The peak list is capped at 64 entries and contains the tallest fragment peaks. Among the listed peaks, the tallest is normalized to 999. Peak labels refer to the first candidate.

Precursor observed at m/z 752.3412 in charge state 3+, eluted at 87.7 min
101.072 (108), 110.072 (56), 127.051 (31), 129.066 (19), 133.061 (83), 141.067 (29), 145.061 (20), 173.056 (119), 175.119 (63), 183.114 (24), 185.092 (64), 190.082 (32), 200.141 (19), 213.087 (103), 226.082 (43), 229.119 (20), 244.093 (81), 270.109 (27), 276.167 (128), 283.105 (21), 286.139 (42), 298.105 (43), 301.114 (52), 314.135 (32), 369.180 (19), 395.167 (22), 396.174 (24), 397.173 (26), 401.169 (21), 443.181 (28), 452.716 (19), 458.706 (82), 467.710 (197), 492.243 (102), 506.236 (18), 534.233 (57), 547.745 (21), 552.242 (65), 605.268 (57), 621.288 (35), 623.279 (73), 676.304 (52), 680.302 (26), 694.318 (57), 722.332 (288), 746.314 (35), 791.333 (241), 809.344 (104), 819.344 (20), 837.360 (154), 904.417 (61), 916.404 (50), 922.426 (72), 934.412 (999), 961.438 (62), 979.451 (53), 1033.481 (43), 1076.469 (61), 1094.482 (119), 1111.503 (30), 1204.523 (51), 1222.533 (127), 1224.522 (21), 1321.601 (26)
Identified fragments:
- y1, 175.119
- y2, 276.167
- y4, 492.243
- y5, 621.288
- y6, 722.332
- y7, 837.360
- y8, 934.412
- y8 2+, 467.710
- y9, 1033.481
- b4, 552.242
- b5, 623.279
- b6, 694.318
- b7, 809.344
- b8, 922.426
- b9, 979.451
- b10, 1094.482
- b10 2+, 547.745
- b11, 1222.533
- b12, 1321.601
- y7-H2O, 819.344
- y8-H2O, 916.404
- y8-H2O 2+, 458.706
- b2-H2O, 298.105
- b3-H2O, 397.173
- b4-H2O, 534.233
- b5-H2O, 605.268
- b6-H2O, 676.304
- b7-H2O, 791.333
- b7-H2O 2+, 396.174
- b8-H2O, 904.417
- b8-H2O 2+, 452.716
- b9-H2O, 961.438
- b10-H2O, 1076.469
- b11-H2O, 1204.523
- internal GD-CO, 145.061
- internal GD, 173.056
- internal PD-CO, 185.092
- internal PD, 213.087
- internal DL, 229.119
- internal DQ, 244.093
- internal E(cam)V, 286.139
- internal GDQ, 301.114
- internal PDT, 314.135
- internal HAAD, 395.167
- internal DLGD, 401.169
- internal PDTE, 443.181
- immonium Q, 101.072
- immonium H, 110.072
Likeliest peptide: EE(cam)VHAADLGDQVPDTESETR, 40% or E(cam)EVHAADLGDQVPDTESETR, 30% or other, 30%

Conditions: The sample was taken from Canis lupus familiaris. Digest: trypsin. Spectrometer: Q Exactive.